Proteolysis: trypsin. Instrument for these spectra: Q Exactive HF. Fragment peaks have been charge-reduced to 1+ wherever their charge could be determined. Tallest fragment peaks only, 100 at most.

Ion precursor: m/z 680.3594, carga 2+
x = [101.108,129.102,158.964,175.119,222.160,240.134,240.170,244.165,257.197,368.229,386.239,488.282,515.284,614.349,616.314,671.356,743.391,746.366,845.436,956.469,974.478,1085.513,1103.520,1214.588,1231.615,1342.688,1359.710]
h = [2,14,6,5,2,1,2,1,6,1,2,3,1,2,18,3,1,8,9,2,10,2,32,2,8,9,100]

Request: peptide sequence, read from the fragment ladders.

The precursor appears at m/z 680.3594 with charge 2+; its neutral mass is 1358.704 Da.

y series, C-terminal residue first, counted from water plus a proton (19.018):
y1 175.119: +156.101 = R
y(n) 488.282: +313.163 = residues left unassigned
y(n) 746.366: +258.084 = a gap consistent with E + E
y(n) 845.436: +99.070 = V
y(n) 974.478: +129.042 = E
y(n) 1103.520: +129.042 = E
y(n) 1231.615: +128.095 = K
Subtract the last y ion from the whole peptide (MH+): 128.10 = K

With a proton (1.007) as the starting point, the b ladder from the N-terminus reads:
b2 257.197: +256.190 = a gap consistent with K + K
b3 386.239: +129.042 = E
b4 515.284: +129.045 = E
b5 614.349: +99.065 = V
b6 743.391: +129.042 = E

Given the precursor mass, the b ion at 743.391 and the y ion at 488.282 break bonds that are 129.05 apart: E

Together the steps give KKEEVEE[313.163 Da]R, with each open stretch written as its mass.

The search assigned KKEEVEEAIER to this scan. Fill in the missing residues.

The gap of 313.163 is AIE, calculated 313.164.
Total: 1358.704 Da calculated, 1358.704 Da from the precursor.

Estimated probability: 99%
Peak identities: 175.12 -> y1 | 488.28 -> y4 | 746.37 -> y6 | 845.44 -> y7 | 974.48 -> y8 | 1103.52 -> y9 | 1231.62 -> y10 | 616.31 -> y10^2 | 257.20 -> b2 | 386.24 -> b3 | 515.28 -> b4 | 614.35 -> b5 | 743.39 -> b6 | 956.47 -> y8-18 | 1085.51 -> y9-18 | 1214.59 -> y10-17 | 240.17 -> b2-17 | 368.23 -> b3-18 | 101.11 -> a1 | 671.36 -> precursor-18^2 | 1359.71 -> precursor